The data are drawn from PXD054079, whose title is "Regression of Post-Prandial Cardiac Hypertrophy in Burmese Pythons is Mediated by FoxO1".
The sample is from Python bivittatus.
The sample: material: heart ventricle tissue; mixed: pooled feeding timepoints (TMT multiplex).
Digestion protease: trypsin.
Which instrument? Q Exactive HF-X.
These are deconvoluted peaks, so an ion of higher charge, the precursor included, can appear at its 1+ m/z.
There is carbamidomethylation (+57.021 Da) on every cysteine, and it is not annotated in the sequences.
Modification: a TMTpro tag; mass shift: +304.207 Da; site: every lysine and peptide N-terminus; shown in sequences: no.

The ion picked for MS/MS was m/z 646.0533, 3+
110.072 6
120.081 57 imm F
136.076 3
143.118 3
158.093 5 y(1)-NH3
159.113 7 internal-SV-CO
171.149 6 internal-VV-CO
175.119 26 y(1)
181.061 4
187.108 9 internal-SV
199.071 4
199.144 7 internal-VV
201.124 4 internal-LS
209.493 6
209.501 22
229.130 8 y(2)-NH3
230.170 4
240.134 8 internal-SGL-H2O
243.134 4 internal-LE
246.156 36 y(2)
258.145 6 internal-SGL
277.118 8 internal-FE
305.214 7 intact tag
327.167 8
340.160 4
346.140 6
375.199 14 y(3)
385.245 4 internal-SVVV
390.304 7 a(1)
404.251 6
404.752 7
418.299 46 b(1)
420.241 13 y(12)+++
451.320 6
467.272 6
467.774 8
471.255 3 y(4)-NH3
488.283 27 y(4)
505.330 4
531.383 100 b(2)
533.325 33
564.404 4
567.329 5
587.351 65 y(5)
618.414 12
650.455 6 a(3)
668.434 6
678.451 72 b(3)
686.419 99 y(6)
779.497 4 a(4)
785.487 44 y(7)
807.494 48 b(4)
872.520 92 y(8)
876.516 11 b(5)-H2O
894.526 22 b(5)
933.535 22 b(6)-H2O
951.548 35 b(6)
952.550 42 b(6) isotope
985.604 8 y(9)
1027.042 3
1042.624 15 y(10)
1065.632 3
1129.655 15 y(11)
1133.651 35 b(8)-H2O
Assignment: LLFESGLSVVVLEAR
Match probability: 99%
Runners-up: nothing close
Modifications: only the fixed ones | Formula: C83[13C]7H151N19[15N]2O25 | Theoretical neutral mass: 1935.1366 Da | Error: +0.8 ppm | Bonds covered: 14 of 14 | Protein: Amine oxidase [flavin-containing] A-like (LOC103052968, A0A9F3QWB9) | Position in protein: 6-20 | Species: Python bivittatus | Measured neutral mass: 1935.138 Da